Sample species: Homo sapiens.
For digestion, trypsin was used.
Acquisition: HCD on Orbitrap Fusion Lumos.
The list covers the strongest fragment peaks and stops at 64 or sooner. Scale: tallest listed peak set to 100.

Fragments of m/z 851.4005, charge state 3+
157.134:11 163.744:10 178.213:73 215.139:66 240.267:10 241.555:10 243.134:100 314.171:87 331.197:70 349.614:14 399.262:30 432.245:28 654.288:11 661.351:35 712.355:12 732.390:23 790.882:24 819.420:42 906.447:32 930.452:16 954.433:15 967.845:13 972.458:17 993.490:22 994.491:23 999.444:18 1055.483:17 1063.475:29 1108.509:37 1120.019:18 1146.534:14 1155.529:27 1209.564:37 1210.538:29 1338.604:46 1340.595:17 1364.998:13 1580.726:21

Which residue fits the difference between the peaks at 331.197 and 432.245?
Between the peaks lies a gap of 101.048, matching threonine (T), for which the residue mass is 101.048.

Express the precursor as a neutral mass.
Using (m/z − 1.00728) × 3, the mass is 2551.180 Da.

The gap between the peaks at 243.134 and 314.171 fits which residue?
A difference of 71.037 is observed; it matches alanine (A), residue mass 71.037.

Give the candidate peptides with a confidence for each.
LEAIEDDSVK[GG]ETDSSSASAATPSK (very strong, 99%)

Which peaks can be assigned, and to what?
{"331.197": "y3", "432.245": "y4", "661.351": "y7", "732.390": "y8", "819.420": "y9", "906.447": "y10", "993.490": "y11", "1108.509": "y12", "1209.564": "y13", "1338.604": "y14", "1580.726": "y15", "790.882": "y15++", "1063.475": "y20++", "1120.019": "y21++", "1155.529": "y22++", "243.134": "b2", "314.171": "b3", "972.458": "b9", "1146.534": "y22-H2O++", "954.433": "b9-H2O", "215.139": "a2", "994.491": "y11 isotope"}